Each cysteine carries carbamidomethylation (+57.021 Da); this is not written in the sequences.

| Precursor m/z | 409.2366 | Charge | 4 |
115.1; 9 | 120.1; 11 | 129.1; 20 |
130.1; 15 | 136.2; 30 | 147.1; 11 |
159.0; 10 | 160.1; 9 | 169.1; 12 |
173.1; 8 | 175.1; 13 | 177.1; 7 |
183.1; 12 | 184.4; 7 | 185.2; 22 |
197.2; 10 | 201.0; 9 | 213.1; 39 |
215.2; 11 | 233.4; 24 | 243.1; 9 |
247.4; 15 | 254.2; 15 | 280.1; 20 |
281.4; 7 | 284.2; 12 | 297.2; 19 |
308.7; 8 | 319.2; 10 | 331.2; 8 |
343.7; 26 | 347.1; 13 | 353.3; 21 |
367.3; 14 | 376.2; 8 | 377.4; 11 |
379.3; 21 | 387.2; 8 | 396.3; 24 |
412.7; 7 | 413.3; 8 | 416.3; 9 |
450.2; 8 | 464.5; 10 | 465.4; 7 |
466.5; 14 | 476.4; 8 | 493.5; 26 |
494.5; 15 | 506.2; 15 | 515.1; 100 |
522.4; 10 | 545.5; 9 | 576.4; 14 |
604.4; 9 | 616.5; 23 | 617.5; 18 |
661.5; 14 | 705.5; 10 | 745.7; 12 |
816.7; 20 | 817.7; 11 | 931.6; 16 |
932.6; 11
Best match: AKPVPIPDAEAERIK
Confidence: confident, 99%
Molecular formula: C73H124N20O22; Cleavages seen: 9 of 14
Peaks accounted for: 147.1 y1, 247.4 b5++, 297.2 b3, 308.7 y5++, 396.3 b4, 416.3 y3, 466.5 y8++, 476.4 b5-NH3, 493.5 b5, 515.1 y9++, 545.5 y4 or b11++, 616.5 y5, 816.7 y7, 817.7 y7 iso1, 931.6 y8, 932.6 y8 iso1

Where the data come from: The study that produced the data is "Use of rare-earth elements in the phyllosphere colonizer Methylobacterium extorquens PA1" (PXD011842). Biological source: Methylorubrum extorquens PA1. Sample details: strain: PA1; material: bacterial cells. The digestion used trypsin. Instrument: Orbitrap Fusion; fragmentation: HCD. Fragment m/z values are accurate only to about 0.5.